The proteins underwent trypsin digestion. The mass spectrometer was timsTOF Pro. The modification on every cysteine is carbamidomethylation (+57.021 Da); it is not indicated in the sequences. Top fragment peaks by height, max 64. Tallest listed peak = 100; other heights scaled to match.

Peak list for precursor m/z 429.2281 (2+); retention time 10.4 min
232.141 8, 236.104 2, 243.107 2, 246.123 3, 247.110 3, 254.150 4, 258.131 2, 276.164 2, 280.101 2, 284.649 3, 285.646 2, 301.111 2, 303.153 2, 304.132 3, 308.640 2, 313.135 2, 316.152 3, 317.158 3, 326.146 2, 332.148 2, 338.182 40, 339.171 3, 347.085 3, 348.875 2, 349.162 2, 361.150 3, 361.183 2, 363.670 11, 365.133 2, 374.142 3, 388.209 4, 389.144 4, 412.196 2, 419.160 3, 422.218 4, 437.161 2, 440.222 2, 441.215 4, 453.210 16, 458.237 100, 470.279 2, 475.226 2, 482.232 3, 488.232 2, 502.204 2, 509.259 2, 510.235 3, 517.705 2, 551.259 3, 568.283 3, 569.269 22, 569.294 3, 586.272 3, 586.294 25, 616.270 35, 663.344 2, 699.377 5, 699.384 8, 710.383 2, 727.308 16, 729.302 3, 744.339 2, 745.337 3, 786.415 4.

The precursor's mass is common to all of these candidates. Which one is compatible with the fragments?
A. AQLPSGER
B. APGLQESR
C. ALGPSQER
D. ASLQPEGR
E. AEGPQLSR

Chosen: D (ASLQPEGR). The b and y ions that match come to 2 for A, 1 for B, 1 for C, 6 for D and 1 for E.

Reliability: 99%
Ions assigned: 458.237: y4, 586.294: y5, 569.269: y5-NH3, 232.141: y2, 699.377: y6, 441.215: y4-NH3, 254.150: b3-H2O, 786.415: y7, 568.283: y5-H2O, 284.649: y5-H2O++, 440.222: y4-H2O, 361.183: y3